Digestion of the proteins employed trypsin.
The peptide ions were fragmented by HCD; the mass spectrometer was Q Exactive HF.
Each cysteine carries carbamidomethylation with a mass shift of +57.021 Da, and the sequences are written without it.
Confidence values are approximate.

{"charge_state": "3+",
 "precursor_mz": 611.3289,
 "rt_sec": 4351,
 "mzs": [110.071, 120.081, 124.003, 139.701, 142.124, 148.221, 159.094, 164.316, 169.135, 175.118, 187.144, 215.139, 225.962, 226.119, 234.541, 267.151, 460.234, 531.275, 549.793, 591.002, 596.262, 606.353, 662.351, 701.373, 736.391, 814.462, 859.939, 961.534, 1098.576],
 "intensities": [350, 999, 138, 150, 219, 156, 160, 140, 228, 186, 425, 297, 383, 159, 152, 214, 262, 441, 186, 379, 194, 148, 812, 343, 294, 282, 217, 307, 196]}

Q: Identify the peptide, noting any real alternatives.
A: LTFFPQHFLGLAGMPR
Assignment confidence: high

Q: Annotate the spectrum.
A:
120.08 Imm-F
662.35 y12++
531.28 y5
187.14 a2
110.07 Imm-H
701.37 y7
961.53 y9
215.14 b2
814.46 y8
460.23 y4
859.94 y15++
1098.58 y10
549.79 y10++
175.12 y1
226.12 PQ internal

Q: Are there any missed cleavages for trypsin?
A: No.

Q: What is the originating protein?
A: Cytochrome c oxidase subunit 1 (COI, C7S7A8), residues 423 to 438.